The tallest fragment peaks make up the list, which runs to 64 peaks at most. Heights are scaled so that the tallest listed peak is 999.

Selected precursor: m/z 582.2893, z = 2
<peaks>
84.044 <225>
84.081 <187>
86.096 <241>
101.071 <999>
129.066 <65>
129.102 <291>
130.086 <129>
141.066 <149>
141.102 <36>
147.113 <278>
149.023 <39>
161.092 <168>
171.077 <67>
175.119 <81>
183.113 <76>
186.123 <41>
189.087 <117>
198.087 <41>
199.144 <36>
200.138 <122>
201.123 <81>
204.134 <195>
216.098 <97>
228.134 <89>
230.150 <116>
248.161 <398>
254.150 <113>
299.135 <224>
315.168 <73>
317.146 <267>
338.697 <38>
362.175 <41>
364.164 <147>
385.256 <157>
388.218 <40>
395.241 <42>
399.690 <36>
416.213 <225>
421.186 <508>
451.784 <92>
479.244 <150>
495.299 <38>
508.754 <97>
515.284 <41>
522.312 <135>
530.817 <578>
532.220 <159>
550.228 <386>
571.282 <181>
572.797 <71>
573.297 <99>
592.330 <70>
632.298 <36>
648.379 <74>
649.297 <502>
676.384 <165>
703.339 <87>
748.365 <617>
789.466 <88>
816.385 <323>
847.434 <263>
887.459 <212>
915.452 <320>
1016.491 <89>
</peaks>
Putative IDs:
* TSQVVVE[Carbamidomethyl]GC[Carbamidomethyl]K [uncertain, 50%]
* TSQVVVEGC[Carbamidomethyl]K[Carbamidomethyl] [outside chance, 20%]
Same sequence; the site is what is uncertain.
Fragment matches (top candidate):
- 101.071: Imm-Q
- 748.365: y6
- 649.297: y5
- 550.228: y4
- 129.102: y1-H2O
- 147.113: y1
- 317.146: b3
- 847.434: y7
- 84.044: Imm-Q-NH3
- 416.213: b4
- 299.135: b3-H2O
- 84.081: Imm-K-NH3
- 161.092: a2
- 532.220: y4-H2O
- 479.244: y8-H2O 2+
- 364.164: y3
- 130.086: y1-NH3
- 189.087: b2
- 315.168: internal-SQV
- 171.077: b2-H2O
- 515.284: b5
- 388.218: a4

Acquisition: The peptides come from proteins digested with trypsin.